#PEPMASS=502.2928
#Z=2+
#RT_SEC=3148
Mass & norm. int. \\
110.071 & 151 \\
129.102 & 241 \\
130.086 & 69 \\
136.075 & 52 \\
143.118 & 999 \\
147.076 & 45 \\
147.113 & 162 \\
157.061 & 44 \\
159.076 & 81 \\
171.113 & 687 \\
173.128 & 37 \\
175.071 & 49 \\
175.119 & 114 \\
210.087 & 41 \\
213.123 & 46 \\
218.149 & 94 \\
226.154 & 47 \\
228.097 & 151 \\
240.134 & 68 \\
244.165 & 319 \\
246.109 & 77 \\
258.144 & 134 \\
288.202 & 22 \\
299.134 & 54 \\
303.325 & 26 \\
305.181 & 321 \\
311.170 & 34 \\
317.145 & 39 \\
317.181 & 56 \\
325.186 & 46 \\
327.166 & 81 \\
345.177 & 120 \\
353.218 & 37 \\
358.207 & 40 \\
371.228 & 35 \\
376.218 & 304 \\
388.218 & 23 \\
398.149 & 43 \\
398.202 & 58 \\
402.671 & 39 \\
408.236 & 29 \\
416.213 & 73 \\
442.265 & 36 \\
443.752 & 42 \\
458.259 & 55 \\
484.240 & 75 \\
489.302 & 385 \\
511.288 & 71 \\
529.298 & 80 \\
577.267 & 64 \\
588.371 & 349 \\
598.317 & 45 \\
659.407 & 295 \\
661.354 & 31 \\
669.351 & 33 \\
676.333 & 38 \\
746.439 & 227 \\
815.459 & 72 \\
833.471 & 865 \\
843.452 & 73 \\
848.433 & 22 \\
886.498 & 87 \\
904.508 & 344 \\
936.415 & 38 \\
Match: VASSAVLASAK, high, 99%
Modified residues: none
Chemical formula: C43H78N12O15
Theoretical neutral mass: 1002.5710 Da
Precursor error: +0.1 ppm
Backbone bonds with an ion: 10 of 10
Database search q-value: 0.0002
Measured neutral mass: 1002.571 Da
Order not shown by the fragments: none
Identified fragments: 143.118 is a2, 833.471 is y9, 171.113 is b2, 489.302 is y5, 588.371 is y6, 904.508 is y10, 305.181 is y3, 376.218 is y4, 659.407 is y7, 129.102 is y1-H2O, 746.439 is y8, 147.113 is y1, 228.097 is ASS-H2O internal, 258.144 is b3, 345.177 is b4, 218.149 is y2, 886.498 is y10-H2O, 327.166 is b4-H2O, 159.076 is AS internal, 246.109 is ASS internal, 416.213 is b5, 815.459 is y9-H2O, 130.086 is y1-NH3, 240.134 is b3-H2O, 398.202 is b5-H2O, 317.181 is a4, 175.071 is SS internal, 147.076 is SS-CO internal, 157.061 is SS-H2O internal, 443.752 is y10-H2O²⁺, 358.207 is y4-H2O, 317.145 is ASSA internal, 371.228 is SAVL internal, 408.236 is y9-H2O²⁺, 388.218 is a5

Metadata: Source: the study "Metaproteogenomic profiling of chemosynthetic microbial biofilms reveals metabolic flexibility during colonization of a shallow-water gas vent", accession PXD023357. Sample conditions: organism: microbial mat metagenome (Epsilon- and Gammaproteobacteria); material: filamentous microbial biofilm; setting: shallow-water marine gas vent, about 3 m depth; extract: total protein, Laemmli buffer and urea, in-gel trypsin digest; method: label-free nanoLC-MS/MS, C18, Q Exactive HF, data-dependent acquisition. Enzyme used for proteolysis: trypsin.